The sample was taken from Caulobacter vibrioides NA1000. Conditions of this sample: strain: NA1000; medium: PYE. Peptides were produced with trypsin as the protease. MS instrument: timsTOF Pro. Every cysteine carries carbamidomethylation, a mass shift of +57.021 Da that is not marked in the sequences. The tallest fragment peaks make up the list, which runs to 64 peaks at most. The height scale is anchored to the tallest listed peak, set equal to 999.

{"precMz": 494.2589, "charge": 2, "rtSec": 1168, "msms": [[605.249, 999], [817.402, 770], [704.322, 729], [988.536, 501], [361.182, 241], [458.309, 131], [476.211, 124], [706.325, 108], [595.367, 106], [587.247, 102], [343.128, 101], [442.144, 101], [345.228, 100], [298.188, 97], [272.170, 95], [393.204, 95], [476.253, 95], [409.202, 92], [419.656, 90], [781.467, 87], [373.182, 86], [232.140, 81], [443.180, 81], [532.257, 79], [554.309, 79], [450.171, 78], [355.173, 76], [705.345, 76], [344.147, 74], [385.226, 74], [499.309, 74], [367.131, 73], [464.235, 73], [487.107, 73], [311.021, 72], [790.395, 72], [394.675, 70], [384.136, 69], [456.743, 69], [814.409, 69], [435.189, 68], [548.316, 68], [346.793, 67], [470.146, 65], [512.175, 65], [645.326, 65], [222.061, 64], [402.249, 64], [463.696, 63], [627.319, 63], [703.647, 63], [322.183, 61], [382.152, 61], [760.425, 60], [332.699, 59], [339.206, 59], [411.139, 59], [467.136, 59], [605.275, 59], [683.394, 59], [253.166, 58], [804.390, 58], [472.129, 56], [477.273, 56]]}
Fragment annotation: 361.182 (y(3) +ADR), 476.211 (y(4) +D), 605.249 (y(5) +E), 704.322 (y(6) +V), 817.402 (y(7) +L), 409.202 (y(7)^2), 587.247 (y(5)-H2O), 344.147 (y(6)-NH3^2)
Sequence: AVLVEDADR, probability 0.99
Molecular formula: C41H70N12O16; Monoisotopic mass: 986.5033 Da; Mass error: -0.0 ppm; Cleavages seen: 5 of 8; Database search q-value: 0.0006; Taxon: Caulobacter vibrioides; Precursor neutral mass: 986.503 Da